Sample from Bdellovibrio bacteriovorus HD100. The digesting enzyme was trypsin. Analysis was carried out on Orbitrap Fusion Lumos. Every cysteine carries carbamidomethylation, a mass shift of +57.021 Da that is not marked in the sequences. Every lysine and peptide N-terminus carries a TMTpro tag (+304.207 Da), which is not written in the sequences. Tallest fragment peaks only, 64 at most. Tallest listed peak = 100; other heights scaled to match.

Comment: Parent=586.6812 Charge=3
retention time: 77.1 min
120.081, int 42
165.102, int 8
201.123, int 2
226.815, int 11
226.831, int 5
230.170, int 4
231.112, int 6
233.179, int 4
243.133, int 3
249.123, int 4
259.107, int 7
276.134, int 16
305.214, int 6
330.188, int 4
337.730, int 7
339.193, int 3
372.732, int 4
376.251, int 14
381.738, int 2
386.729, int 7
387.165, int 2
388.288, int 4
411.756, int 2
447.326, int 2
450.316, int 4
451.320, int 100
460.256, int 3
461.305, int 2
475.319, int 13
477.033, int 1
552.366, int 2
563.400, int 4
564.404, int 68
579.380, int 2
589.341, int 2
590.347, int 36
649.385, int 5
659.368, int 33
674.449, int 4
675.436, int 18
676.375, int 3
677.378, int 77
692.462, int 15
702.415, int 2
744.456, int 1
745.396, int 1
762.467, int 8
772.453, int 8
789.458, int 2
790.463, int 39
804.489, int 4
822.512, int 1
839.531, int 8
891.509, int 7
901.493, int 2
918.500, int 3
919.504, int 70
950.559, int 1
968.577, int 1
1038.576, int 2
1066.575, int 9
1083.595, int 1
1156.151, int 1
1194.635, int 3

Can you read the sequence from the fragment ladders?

Precursor neutral mass is 1757.022 Da (m/z 586.6812, charge state 3+).

y ions read from the C-terminal end; the starting point is water plus a proton (19.018):
y1 451.320: +432.302 = K(+304.21)
y2 564.404: +113.084 = L/I
y3 692.462: +128.058 = Q
y4 839.531: +147.069 = F
y5 968.577: +129.046 = E
From the last y ion up to MH+: 789.45 = a stretch of undetermined residues

b ions: N-terminus first, starting mass one proton (1.007):
b1 376.251: +375.244 = A with the terminal +304.21
b2 475.319: +99.068 = V
b3 590.347: +115.028 = D
b4 677.378: +87.031 = S
b5 790.463: +113.085 = L/I
b6 919.504: +129.041 = E
b7 1066.575: +147.071 = F
b8 1194.635: +128.060 = Q
What is left from the last b ion to MH+ less water: 545.38 = perhaps K(+304.21) + L/I (order unknown)

The sequence assigned to this spectrum is AVDSLEFQIK, and its computed mass is 1757.022 Da. Caveat: nothing in these steps tells L from I.

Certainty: high, 99%
Marked peaks:
- 120.081: imm. F
- 201.123: int SL
- 243.133: int LE
- 276.134: int FQ
- 305.214: intact tag
- 376.251: b1
- 411.756: y4-NH3++
- 447.326: a2
- 451.320: y1
- 475.319: b2
- 564.404: y2
- 590.347: b3
- 649.385: a4
- 659.368: b4-H2O
- 674.449: y3-H2O
- 675.436: y3-NH3
- 677.378: b4
- 692.462: y3
- 762.467: a5
- 772.453: b5-H2O
- 790.463: b5
- 839.531: y4
- 891.509: a6
- 901.493: b6-H2O
- 919.504: b6
- 950.559: y5-H2O
- 968.577: y5
- 1038.576: a7
- 1066.575: b7
- 1194.635: b8